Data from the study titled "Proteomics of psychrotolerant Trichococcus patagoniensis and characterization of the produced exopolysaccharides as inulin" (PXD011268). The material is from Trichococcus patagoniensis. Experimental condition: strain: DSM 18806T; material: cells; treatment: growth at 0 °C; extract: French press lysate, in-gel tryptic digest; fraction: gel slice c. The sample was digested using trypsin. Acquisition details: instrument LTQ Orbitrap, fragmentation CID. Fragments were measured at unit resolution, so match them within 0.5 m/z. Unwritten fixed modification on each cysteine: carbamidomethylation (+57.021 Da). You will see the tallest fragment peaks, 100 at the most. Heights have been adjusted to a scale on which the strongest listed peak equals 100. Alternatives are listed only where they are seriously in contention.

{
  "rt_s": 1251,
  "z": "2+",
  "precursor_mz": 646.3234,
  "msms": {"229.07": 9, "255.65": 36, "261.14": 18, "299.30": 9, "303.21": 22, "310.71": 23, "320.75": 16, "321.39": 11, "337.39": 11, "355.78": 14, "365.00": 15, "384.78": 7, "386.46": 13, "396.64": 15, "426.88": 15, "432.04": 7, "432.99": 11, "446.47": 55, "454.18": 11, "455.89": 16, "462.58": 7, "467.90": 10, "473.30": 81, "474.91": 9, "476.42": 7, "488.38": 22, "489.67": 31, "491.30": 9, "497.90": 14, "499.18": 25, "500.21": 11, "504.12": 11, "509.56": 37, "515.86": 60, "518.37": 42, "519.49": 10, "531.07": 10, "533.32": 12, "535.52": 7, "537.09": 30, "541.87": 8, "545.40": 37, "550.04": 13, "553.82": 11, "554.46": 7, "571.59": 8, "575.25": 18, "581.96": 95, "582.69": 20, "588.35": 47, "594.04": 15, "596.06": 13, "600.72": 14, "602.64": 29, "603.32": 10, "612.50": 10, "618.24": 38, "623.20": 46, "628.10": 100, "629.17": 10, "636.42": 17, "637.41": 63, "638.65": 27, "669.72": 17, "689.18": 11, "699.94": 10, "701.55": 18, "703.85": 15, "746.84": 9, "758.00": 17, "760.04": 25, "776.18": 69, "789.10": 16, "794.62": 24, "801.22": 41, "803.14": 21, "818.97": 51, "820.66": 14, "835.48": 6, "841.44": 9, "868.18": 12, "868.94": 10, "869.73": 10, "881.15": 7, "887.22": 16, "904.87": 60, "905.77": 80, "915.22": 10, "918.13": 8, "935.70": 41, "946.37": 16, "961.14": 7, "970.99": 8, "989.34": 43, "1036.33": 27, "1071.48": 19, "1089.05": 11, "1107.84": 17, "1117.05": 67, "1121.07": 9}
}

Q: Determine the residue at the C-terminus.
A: Arginine, written R.

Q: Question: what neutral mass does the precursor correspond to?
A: Evaluating 2 × (m/z − 1.00728) gives 1290.632 Da.

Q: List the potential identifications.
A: AIAMESTDGLQR
Estimated probability: 0.99

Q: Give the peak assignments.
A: [(303.21, "y2"), (473.30, "y4"), (588.35, "y5"), (689.18, "y6"), (776.18, "y7"), (1036.33, "y9"), (554.46, "y10(2+)"), (515.86, "b5"), (603.32, "b6"), (989.34, "b10"), (801.22, "b8-H2O"), (637.41, "precursor-H2O(2+)")]

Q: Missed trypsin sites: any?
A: Missed cleavages: none.

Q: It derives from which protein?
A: ATP synthase subunit beta (atpD, A0A2T5IN88), residues 63 to 74.